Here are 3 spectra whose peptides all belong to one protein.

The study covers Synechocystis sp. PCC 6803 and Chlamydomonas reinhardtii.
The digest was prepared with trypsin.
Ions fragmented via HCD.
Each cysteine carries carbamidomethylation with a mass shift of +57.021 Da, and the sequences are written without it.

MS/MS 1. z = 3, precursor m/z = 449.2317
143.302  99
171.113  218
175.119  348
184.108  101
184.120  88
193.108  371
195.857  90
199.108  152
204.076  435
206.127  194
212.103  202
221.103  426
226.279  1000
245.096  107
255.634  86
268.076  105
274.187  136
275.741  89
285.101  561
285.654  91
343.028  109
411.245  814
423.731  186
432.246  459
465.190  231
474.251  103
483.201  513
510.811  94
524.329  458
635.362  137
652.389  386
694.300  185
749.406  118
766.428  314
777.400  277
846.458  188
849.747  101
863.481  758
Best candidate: HM(+15.99)PTPNQLHVR (very strong, 99%)
Fragment annotation:
m/z 171.113: internal-PT-CO
m/z 175.119: y1
m/z 184.108: internal-PN-CO
m/z 199.108: internal-PT
m/z 206.127: y3(2+)
m/z 212.103: internal-PN
m/z 221.103: b2-CH4SO
m/z 245.096: internal-M(+15.99)P
m/z 274.187: y2
m/z 285.101: b2
m/z 411.245: y3
m/z 423.731: y7-NH3(2+)
m/z 432.246: y7(2+)
m/z 465.190: b4-H2O
m/z 474.251: y8-NH3(2+)
m/z 483.201: b4
m/z 524.329: y4
m/z 635.362: y5-NH3
m/z 652.389: y5
m/z 694.300: b6
m/z 749.406: y6-NH3
m/z 766.428: y6
m/z 846.458: y7-NH3
m/z 863.481: y7

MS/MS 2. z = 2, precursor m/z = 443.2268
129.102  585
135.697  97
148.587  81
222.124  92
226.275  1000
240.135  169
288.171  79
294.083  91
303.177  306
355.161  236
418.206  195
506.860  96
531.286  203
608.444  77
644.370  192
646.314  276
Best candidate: (-17.03)-QKDLDAGR (very strong, 99%)
Fragment annotation:
m/z 222.124: b2-H2O
m/z 240.135: b2
m/z 303.177: y3
m/z 355.161: b3
m/z 418.206: y4
m/z 531.286: y5
m/z 646.314: y6

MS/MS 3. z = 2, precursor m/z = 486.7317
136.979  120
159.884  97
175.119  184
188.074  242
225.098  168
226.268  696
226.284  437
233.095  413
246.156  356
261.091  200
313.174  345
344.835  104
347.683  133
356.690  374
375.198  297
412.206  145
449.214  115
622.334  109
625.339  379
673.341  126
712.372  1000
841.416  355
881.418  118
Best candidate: MESHLEAR (very strong, 99%)
Fragment annotation:
m/z 175.119: y1
m/z 225.098: internal-SH
m/z 233.095: a2
m/z 246.156: y2
m/z 261.091: b2
m/z 313.174: y5(2+)
m/z 347.683: y6-H2O(2+)
m/z 356.690: y6(2+)
m/z 375.198: y3
m/z 412.206: y7-H2O(2+)
m/z 625.339: y5
m/z 712.372: y6
m/z 841.416: y7

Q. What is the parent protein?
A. Malate synthase (MS1, Q6X898, Chlamydomonas reinhardtii).

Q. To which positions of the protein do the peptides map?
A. QKDLDAGR (53-60), MESHLEAR (217-224), HMPTPNQLHVR (384-394).

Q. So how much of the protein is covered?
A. 5% coverage, from 27 of 546 residues.